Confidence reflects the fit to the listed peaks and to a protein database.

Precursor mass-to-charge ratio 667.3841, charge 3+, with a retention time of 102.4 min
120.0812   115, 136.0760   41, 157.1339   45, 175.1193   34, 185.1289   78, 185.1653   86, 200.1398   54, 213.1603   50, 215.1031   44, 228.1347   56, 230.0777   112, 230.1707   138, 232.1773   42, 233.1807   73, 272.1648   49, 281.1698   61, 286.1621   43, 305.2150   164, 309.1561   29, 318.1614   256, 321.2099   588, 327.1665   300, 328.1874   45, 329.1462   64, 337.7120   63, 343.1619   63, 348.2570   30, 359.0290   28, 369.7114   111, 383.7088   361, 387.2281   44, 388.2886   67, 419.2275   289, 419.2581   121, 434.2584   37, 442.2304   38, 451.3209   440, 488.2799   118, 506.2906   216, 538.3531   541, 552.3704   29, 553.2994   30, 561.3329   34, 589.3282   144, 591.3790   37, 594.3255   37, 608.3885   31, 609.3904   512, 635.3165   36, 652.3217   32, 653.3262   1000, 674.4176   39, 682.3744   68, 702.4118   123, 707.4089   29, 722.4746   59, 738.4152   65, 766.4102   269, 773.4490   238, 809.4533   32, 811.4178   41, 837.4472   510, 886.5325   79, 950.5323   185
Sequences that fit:
- [TMTpro]-NSM[Oxidation]IALVDNLASK[TMTpro] (0.99)
Calculated mass: 1999.1269 Da | Explained intensity: 64% | Cleavages seen: 10 of 12 | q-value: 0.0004 | Precursor neutral mass: 1999.130 Da
Assignments: int(IA-CO) (157.1339) | int(IA) (185.1289) | int(LV-CO) (185.1653) | int(NL-CO) (200.1398) | int(LV) (213.1603) | int(VD) (215.1031) | int(NL) (228.1347) | int(DN) (230.0777) | tag ion (305.2150) | int(LVD) (328.1874) | int(VDN) (329.1462) | int(DNL) (343.1619) | b1 (419.2581) | int(LVDN) (442.2304) | y1 (451.3209) | b2-H2O (488.2799) | b2 (506.2906) | y2 (538.3531) | b3-CH4SO (589.3282) | y3-H2O (591.3790) | y3 (609.3904) | b3-H2O (635.3165) | b3 (653.3262) | y10(2+) (674.4176) | b4-CH4SO (702.4118) | y4 (722.4746) | a4 (738.4152) | b4 (766.4102) | b5-CH4SO (773.4490) | a5 (809.4533) | b5 (837.4472) | b6-CH4SO (886.5325) | b6 (950.5323)

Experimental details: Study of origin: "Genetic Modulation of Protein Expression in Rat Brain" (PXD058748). Sample: Rattus norvegicus. Conditions of this sample: material: whole brain. The sample was digested using trypsin. Acquired on Orbitrap Fusion with HCD.